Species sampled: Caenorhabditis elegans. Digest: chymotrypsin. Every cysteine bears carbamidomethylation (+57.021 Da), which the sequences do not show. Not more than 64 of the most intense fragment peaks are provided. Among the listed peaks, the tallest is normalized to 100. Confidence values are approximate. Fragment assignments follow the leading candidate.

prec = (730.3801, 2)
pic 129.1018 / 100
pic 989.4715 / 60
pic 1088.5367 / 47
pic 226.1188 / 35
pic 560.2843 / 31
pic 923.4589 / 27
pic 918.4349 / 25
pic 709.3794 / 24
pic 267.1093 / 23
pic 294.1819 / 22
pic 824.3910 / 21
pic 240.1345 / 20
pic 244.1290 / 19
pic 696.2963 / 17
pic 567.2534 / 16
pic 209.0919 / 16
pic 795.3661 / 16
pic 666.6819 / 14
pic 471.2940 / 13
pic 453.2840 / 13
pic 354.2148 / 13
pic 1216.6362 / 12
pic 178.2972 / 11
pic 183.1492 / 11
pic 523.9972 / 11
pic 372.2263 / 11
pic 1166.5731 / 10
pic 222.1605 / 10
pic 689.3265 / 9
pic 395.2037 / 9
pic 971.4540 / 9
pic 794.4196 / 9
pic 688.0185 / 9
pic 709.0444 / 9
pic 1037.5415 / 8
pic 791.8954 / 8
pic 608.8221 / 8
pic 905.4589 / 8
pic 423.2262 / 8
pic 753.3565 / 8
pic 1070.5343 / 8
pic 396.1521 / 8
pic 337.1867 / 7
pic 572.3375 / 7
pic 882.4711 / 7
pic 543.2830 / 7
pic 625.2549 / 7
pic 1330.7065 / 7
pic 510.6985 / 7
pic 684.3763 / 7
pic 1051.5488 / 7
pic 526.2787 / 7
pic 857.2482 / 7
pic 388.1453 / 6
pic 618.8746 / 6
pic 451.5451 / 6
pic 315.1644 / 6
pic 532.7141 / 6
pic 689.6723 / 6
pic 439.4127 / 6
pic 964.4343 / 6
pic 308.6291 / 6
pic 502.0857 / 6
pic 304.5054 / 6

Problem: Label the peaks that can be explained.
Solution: b2-H2O = 226.1188, b2 = 244.1290, internal-EH = 267.1093, y2 = 294.1819, b3-H2O = 354.2148, b3 = 372.2263, internal-HEK = 395.2037, internal-EHE = 396.1521, y3 = 423.2262, b4-H2O = 453.2840, b4 = 471.2940, y4 = 560.2843, y11^2 = 608.8221, y5 = 689.3265, b9-H2O = 882.4711, y8 = 918.4349, y9-H2O = 971.4540, y9 = 989.4715, b10 = 1037.5415, y10-H2O = 1070.5343, y10 = 1088.5367, b11 = 1166.5731, y11 = 1216.6362

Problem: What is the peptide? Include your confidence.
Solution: DKKVASAAEHEKF
Reliability: 99%

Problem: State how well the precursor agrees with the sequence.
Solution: theoretical_mz=730.3806; error=-0.7 ppm.

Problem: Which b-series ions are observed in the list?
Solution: b2, b3, b4, b10 and b11.

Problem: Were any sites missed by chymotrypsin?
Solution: Zero.

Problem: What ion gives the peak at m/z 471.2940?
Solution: The peak at m/z 471.2940 belongs to b4, i.e. the first 4 residues (DKKV), charge 1+.